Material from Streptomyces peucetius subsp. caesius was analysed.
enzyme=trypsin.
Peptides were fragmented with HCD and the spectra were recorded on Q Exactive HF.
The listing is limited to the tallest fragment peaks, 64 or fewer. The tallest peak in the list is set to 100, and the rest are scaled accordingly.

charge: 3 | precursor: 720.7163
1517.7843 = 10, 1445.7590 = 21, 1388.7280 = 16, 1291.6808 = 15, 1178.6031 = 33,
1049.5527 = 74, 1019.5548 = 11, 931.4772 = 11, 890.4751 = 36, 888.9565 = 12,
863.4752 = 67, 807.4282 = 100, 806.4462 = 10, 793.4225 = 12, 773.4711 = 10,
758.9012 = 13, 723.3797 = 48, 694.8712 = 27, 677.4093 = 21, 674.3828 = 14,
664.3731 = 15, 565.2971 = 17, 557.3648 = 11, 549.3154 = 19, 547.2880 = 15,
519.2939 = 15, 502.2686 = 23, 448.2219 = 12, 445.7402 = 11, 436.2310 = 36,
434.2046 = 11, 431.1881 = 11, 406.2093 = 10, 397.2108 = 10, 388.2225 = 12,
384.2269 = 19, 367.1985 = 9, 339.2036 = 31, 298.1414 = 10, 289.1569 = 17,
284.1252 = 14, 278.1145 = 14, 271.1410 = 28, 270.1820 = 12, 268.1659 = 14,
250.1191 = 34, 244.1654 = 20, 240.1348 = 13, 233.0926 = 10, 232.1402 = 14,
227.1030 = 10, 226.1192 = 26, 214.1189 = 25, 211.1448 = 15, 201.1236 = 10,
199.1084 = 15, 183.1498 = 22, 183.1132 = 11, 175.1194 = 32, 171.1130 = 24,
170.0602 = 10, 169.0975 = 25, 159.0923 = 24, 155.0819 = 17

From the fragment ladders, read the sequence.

The precursor, m/z 720.7163 with charge state 3+, has neutral mass 2159.127 Da.

Starting from water plus a proton (19.018), the y series reads from the C-terminus:
y1 175.1194: +156.1016 = R
y2 232.1402: +57.0208 = G
y4 436.2310: +204.0908 = a gap that fits F + G (order open)
y5 549.3154: +113.0844 = L/I
y6 677.4093: +128.0939 = K
y7 806.4462: +129.0369 = E
y8 863.4752: +57.0290 = G
y9 1049.5527: +186.0775 = W
y10 1178.6031: +129.0504 = E
y11 1291.6808: +113.0777 = L/I
y12 1388.7280: +97.0472 = P
y13 1445.7590: +57.0310 = G
From the last y ion to the whole peptide (MH+): 714.38 = an unread stretch

b series, N-terminal end first, starting from the mass of a proton (1.007):
b2 171.1130: +170.1057 = a gap that fits A + V, or G + L/I (order open)
b3 270.1820: +99.0690 = V
b4 384.2269: +114.0449 = N
b5 547.2880: +163.0611 = Y

Across the two ladders, b 547.2880 to the complement of y 1445.7590: 168.09 = a gap that fits A + P (order open)

Partial sequence: [170.1057]VNY[168.09]GPLEWGEKL[204.0908]GR. L = Leu or Ile.

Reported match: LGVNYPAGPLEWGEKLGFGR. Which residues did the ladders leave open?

LG weighs 170.106, for the gap of 170.1057.
PA weighs 168.090, for the gap of 168.09.
GF weighs 204.090, for the gap of 204.0908.
Peptide mass: 2159.116 Da (calculated).

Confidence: high, 99%
Assignments: y(1) +R 175.1194, y(2) +G 232.1402, y(4) +GF 436.2310, y(5) +L 549.3154, y(6) +K 677.4093, y(7) +E 806.4462, y(8) +G 863.4752, y(9) +W 1049.5527, y(10) +E 1178.6031, y(11) +L 1291.6808, y(12) +P 1388.7280, y(12)++ 694.8712, y(13) +G 1445.7590, y(13)++ 723.3797, y(14)++ +A 758.9012, y(15)++ +P 807.4282, y(16)++ +Y 888.9565, b(2) +LG 171.1130, b(3) +V 270.1820, b(4) +N 384.2269, b(5) +Y 547.2880, b(4)-NH3 367.1985, a(5) 519.2939, GP internal 155.0819, PA internal 169.0975, PL-CO internal 183.1498, PL internal 211.1448, VN internal 214.1189, PAG internal 226.1192, NY-CO internal 250.1191, GPL internal 268.1659, GVN internal 271.1410, NY internal 278.1145, AGPL internal 339.2036, GPLE internal 397.2108, GVNY internal 434.2046, PAGPLE internal 565.2971, imm(W) 159.0923